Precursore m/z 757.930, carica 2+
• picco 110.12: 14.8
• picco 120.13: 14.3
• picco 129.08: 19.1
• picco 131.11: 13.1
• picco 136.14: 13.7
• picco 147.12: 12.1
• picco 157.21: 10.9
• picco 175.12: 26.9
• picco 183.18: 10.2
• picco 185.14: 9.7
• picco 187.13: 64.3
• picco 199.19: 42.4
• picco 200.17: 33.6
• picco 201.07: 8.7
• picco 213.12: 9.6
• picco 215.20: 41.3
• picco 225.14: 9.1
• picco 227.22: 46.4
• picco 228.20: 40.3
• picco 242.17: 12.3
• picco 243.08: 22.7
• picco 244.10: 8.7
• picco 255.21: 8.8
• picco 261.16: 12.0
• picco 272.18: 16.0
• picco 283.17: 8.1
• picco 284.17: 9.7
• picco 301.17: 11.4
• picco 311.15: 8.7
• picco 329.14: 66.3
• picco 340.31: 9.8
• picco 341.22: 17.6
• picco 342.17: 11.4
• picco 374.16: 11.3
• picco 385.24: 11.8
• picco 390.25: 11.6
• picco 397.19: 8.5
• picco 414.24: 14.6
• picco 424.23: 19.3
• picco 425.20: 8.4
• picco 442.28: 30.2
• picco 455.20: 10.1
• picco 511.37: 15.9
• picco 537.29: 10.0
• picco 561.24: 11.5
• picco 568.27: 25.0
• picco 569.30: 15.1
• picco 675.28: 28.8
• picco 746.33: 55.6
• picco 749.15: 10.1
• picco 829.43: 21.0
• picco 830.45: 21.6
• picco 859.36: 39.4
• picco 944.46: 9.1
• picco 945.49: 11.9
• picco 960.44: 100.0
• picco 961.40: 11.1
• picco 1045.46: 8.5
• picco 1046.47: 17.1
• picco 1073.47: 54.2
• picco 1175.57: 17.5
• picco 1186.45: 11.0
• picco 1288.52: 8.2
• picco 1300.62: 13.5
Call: TINLLTLANGSIER (99%)
Molecular formula: C65H115N19O22 | Matched intensity: 47% | Backbone bonds with an ion: 9 of 13 | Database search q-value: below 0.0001 | Protein match: Uncharacterized protein (SPN3US_0055, G5DEE8) | Position in protein: 3-16 | Protein's organism: Salmonella phage | Measured neutral mass: 1513.845 Da | Residues whose order the peaks leave open: T1-I2, G10-E13
Fragment matches: {"y1": 175.12, "a2": 187.13, "b2": 215.20, "a3": 301.17, "b3-H2O": 311.15, "b3": 329.14, "a4": 414.24, "b4-H2O": 424.23, "b4": 442.28, "b5-H2O": 537.29, "y5": 561.24, "y6": 675.28, "y7": 746.33, "prec-H2O²⁺": 749.15, "y8": 859.36, "y9": 960.44, "y9 iso1": 961.40, "y10": 1073.47, "y12": 1300.62}

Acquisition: Source organism: Salmonella phage SPN3US. Conditions of this sample: material: cells; medium: M9CA medium with glucose. The protein sample was treated with trypsin for digestion. Instrument: Orbitrap Fusion Lumos. Fragment tolerance: 0.5 m/z.